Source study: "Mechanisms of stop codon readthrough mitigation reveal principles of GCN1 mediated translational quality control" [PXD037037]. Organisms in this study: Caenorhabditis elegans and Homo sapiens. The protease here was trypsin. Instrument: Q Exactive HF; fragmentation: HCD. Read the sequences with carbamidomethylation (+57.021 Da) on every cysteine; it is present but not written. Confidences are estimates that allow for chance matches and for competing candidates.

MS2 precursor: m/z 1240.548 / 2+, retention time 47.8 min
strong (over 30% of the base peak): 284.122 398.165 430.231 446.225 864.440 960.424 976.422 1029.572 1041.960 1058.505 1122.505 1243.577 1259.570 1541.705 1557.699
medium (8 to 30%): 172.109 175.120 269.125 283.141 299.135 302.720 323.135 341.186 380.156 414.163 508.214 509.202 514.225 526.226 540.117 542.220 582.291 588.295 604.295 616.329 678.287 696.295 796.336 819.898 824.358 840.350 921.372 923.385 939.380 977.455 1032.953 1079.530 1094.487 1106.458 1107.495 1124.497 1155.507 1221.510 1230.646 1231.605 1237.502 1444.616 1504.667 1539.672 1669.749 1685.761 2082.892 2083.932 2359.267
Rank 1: GGPGEP(+15.99)GQDGAPGQP(+15.99)GLP(+15.99)GSDGTP(+15.99)GEK (less likely, 20%); GGPGEP(+15.99)GQDGAP(+15.99)GQPGLP(+15.99)GSDGTP(+15.99)GEK (less likely, 15%)
Measured neutral mass: 2479.081 Da
Peaks accounted for for the first candidate: b4 = 269.125, int(PGQ) = 283.141, int(PGE) = 284.122, int(P(+15.99)GQ) = 299.135, b5-H2O = 380.156, b5 = 398.165, int(P(+15.99)GQD) = 414.163, y4 = 446.225, int(P(+15.99)GQDGA) = 542.220, y6 = 604.295, b8-H2O = 678.287, b8 = 696.295, b11-H2O = 921.372, b11 = 939.380, y10 = 976.422, y22-H2O(2+) = 1032.953, y22(2+) = 1041.960, b14 = 1221.510, y13 = 1259.570, b17 = 1504.667, y16 = 1541.705, y18 = 1669.749, y22 = 2082.892